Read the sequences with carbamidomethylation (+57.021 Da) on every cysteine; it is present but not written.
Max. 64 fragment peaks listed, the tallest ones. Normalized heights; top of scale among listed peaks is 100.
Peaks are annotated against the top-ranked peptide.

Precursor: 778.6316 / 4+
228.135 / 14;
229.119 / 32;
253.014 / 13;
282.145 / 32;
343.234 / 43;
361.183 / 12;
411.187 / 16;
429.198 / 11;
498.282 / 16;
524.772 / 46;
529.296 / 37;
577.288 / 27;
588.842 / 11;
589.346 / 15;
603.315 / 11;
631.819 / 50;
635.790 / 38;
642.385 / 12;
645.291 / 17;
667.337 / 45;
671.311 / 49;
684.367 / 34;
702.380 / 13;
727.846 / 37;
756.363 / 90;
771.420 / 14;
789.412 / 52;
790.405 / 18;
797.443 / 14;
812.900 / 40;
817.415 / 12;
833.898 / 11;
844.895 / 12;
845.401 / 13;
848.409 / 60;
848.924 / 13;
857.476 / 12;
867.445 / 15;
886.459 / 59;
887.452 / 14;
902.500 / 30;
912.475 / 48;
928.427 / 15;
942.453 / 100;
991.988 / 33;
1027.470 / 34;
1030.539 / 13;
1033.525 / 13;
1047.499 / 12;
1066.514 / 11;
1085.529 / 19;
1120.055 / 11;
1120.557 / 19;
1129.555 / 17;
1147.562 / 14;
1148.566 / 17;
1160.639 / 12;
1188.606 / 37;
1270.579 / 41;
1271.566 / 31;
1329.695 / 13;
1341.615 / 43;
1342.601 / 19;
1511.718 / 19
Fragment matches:
ion	m/z
y3 +GER	361.18
y7	867.45
y8 +C	1027.47
y10 +GW	1270.58
y10++	635.79
y11 +A	1341.62
y11++	671.31
y12++ +I	727.85
y13 +G	1511.72
y13++	756.36
y14++ +L	812.90
y17++ +GMA	942.45
y18++ +V	991.99
y21++ +AGQ	1120.06
b2 +EV	229.12
b4 +AE	429.20
b11	1129.56
y19-NH3++	1047.50
b3-H2O	282.15
b4-H2O	411.19
b6-H2O	645.29
internal QV	228.14
y21++ 13C	1120.56
Top candidate: EVAEFSPIAGQVGMALGIAGWCHQQLGER
Est. probability: 99%
Chemical formula: C136H211N39O41S2 | Precursor mass error: -3.0 ppm | Intensity explained: 43% | Bonds covered: 13 of 28 | Protein: Saccharopine dehydrogenase [NAD(+), L-lysine-forming] (NEMVEDRAFT_v1g165768, A7S2W5) | Residues: 134-162 | Neutral mass: 3110.497 Da

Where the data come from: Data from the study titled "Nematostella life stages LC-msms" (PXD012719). Sample: Nematostella vectensis. Proteolytic enzyme: trypsin. MS/MS on Q Exactive, fragmentation by HCD.